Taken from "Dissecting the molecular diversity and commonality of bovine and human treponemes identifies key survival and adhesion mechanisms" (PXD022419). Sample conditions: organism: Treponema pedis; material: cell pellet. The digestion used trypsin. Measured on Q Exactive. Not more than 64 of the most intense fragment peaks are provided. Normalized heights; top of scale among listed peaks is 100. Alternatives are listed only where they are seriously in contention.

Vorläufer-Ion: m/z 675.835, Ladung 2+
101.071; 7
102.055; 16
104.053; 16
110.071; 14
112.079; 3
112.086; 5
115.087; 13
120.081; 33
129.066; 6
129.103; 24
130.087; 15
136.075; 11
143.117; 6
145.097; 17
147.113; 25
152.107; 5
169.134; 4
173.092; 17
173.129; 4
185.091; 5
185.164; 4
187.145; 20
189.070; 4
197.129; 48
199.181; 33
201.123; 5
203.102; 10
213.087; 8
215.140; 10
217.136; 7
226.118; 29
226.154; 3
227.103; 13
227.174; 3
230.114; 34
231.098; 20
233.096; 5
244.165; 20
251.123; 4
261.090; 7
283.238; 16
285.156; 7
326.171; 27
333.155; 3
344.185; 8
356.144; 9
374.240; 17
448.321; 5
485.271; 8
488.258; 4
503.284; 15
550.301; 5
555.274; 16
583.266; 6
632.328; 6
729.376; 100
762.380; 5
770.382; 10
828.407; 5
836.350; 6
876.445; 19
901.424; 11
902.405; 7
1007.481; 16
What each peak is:
imm E: 102.06
imm M: 104.05
imm F: 120.08
y1-H2O: 129.10
y1-NH3: 130.09
y1: 147.11
a2: 187.15
b2-H2O: 197.13
internal-TE-CO: 203.10
internal-TE-H2O: 213.09
b2: 215.14
internal-PE: 227.10
internal-TE: 231.10
internal-EM-CO: 233.10
internal-EM: 261.09
b3-H2O: 326.17
b3: 344.19
internal-PEE: 356.14
y4: 374.24
y5-H2O: 485.27
y5: 503.28
y6: 632.33
y7: 729.38
y8: 876.45
y9: 1007.48
Ranking:
* LTEMFPEEGGLK | near certain
Modifications: none; Calculated monoisotopic mass: 1349.6537 Da; Intensity explained: 57%; Bonds covered: 8 of 11; Protein: Glycoside hydrolase (TPE_1105, S6A3J0); Residues: 430-441